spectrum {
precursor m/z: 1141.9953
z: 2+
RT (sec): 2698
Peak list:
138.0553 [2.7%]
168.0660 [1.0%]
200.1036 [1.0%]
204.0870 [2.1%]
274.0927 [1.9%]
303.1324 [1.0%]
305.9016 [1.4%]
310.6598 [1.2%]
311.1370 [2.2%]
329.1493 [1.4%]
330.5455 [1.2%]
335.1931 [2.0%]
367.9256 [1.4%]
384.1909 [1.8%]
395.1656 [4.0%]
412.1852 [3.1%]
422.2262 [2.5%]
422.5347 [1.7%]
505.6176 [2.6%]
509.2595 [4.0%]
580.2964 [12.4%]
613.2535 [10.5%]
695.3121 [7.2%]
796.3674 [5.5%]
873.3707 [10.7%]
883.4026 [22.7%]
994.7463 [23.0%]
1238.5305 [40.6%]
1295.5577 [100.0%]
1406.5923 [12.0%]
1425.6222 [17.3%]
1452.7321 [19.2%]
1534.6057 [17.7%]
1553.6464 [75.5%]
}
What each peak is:
335.1931: y3
422.2262: y4
509.2595: y5
580.2964: y6
695.3121: y7
796.3674: y8
883.4026: y9
1238.5305: y12
1295.5577: y13
1553.6464: y15
329.1493: b3
1406.5923: y14-H2O
311.1370: b3-H2O
412.1852: b4-H2O
613.2535: b6-H2O
200.1036: int. AQ
303.1324: int. TNS
Call: EAQTNSVEEGPEESTDASSSTK
Conf.: 0.99
Mods: none | Molecular formula: C89H143N25O45 | Calculated mass: 2281.9670 Da | Precursor mass error: +4.0 ppm | Explained intensity: 73% | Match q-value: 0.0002 | Source protein: Pescadillo homolog (BN1205_091780, B6KF87) | Protein positions: 630-651 | Residues whose order the peaks leave open: E1-Q3, T4-V7, P11-E13, S20-K22

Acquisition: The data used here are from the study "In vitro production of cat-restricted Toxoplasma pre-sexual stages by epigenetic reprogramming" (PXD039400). Organisms in this study: Homo sapiens and Toxoplasma gondii RH. Sample details: strain: RH AP2XII-1 mAID / AP2XI-2 mAID; material: infected human foreskin fibroblast cells; genotype: AP2XII-1 and AP2XI-2 conditional double knockdown (auxin-inducible degron); treatment: indole-3-acetic acid (AP2 depletion); time: 48 h; medium: DMEM with 10% fetal bovine serum. Proteins were proteolysed with trypsin. What were the spectra measured on? Q Exactive HF.